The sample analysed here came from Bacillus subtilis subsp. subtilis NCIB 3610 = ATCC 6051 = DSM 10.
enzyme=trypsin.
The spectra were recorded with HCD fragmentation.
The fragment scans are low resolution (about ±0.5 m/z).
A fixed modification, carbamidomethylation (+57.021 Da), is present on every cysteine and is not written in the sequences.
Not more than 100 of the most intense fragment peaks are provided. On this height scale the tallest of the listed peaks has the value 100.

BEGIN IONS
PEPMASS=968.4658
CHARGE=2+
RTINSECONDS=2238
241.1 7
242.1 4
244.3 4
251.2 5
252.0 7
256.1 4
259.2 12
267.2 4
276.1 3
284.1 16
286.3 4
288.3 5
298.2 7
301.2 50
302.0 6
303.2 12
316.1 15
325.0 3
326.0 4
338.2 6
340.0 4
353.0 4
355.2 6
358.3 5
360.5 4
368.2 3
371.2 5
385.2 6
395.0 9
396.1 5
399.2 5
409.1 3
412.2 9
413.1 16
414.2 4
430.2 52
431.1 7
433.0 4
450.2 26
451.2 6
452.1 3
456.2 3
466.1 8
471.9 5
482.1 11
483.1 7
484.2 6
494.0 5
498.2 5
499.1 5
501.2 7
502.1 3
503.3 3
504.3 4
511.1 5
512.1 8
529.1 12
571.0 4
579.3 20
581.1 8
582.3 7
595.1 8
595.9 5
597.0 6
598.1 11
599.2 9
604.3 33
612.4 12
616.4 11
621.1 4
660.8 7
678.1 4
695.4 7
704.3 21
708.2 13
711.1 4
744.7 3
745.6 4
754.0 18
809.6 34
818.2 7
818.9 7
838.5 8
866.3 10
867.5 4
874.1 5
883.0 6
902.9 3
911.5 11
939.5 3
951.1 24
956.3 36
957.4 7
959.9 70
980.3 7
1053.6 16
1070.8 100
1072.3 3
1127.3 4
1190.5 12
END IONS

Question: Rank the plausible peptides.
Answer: NGEEVSLHNFTEEFKR
Reliability: 99%

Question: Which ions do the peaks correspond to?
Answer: y8 at 1070.8; precursor-H2O++ at 959.9; b4 at 430.2; b3 at 301.2; y7 at 956.3; y6 at 809.6; y9++ at 604.3; y3 at 450.2; y11++ at 704.3; y4 at 579.3; y12++ at 754.0; b4-NH3 at 413.1; b3-NH3 at 284.1; y8-NH3 at 1053.6; y5 at 708.2; y2 at 303.2; b5 at 529.1; y9-NH3 at 1190.5; y15++ at 911.5; b6 at 616.4; b6-H2O at 598.1; b8 at 866.3; b4-H2O at 412.2; a8 at 838.5; b5-NH3 at 512.1; y7 13C at 957.4; a5 at 501.2; b4 13C at 431.1; b9 at 980.3; y3 13C at 451.2; b4-NH3 13C at 414.2; y7-NH3 at 939.5

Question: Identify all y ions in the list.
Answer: y2, y3, y4, y5, y6, y7, y8, y9, y11, y12 and y15.

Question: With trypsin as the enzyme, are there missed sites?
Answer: Yes: after K15 (1 in all).